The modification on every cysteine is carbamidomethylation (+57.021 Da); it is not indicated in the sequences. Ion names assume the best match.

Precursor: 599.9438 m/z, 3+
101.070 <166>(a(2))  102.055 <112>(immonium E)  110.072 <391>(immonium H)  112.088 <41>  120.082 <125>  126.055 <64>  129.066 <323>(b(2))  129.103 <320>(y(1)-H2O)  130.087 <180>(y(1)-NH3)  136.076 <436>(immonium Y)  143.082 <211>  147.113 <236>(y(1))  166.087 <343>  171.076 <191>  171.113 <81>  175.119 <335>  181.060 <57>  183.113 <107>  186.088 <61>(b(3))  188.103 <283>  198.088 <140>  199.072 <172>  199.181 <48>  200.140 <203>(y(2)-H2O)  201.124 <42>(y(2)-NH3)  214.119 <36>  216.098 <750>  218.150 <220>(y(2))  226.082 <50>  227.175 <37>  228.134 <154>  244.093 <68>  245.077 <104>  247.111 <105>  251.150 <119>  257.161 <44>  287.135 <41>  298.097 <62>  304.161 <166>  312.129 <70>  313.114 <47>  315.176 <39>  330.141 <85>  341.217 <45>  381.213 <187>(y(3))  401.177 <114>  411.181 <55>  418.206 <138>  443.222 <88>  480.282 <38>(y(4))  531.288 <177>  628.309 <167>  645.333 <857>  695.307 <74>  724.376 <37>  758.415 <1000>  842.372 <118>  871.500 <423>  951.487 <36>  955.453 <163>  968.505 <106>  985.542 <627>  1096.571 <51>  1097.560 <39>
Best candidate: AGGVLHCYSEDEVYAK
P(correct): 0.90
Mods: only the fixed ones
Monoisotopic mass: 1796.8039 Da
Precursor error: +3.1 ppm
Explained intensity: 26%
Bond coverage: 6 of 15
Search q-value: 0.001
Precursor neutral mass: 1796.810 Da
Order not fixed by the main ion series: A1-G2, V4-E12
Probable co-eluting peptide: NTNLLNLNER, charge 2, m/z 600.82; its peaks: y(1) 175.119, b(2) 216.098, y(2) 304.161, b(3) 330.141, y(3) 418.206, b(4) 443.222, y(4) 531.288, y(5) 645.333, y(6) 758.415, y(7) 871.500, y(8) 985.542

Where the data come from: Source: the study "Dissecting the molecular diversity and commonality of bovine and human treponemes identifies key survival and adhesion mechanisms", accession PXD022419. The sample: organism: Treponema pedis; material: cell pellet. The digest was prepared with trypsin. The instrument in this experiment was Q Exactive.